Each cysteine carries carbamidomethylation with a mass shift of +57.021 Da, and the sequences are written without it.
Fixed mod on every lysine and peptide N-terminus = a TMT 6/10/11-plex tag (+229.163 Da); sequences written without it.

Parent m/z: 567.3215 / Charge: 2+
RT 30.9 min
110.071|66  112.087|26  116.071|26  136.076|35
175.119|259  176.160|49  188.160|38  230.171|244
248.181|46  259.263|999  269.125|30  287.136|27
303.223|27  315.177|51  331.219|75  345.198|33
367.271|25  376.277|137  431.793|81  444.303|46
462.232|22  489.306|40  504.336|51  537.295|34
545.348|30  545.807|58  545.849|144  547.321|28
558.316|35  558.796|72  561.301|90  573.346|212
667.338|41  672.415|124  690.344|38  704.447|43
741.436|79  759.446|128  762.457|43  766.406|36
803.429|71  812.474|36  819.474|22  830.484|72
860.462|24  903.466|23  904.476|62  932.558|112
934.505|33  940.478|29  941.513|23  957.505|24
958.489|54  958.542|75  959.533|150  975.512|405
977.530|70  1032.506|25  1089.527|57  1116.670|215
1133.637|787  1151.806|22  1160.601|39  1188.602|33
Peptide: TIEVSAER
Posterior probability: 99%
Modified residues: only the fixed ones
Calculated monoisotopic mass: 1132.6291 Da
Intensity explained: 42%
Protein's organism: Bacillus subtilis
Identified fragments:
mz,ion
112.087,R-NH3 immonium
175.119,y1
230.171,cleaved tag
287.136,y2-NH3
303.223,a1
331.219,b1
444.303,b2
462.232,y4
545.348,a3
558.316,prec-H2O(2+)
561.301,y5
573.346,b3
672.415,b4
690.344,y6
741.436,b5-H2O
759.446,b5
803.429,y7
812.474,b6-H2O
830.484,b6
941.513,b7-H2O
959.533,b7
1133.637,prec

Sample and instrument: Source organism: Bacillus subtilis PY79. Recorded for this sample: strain: PY79; material: mature spores; extract: high pH reversed-phase peptide fraction; fraction: 2. The digestion used trypsin. MS used: Orbitrap Fusion.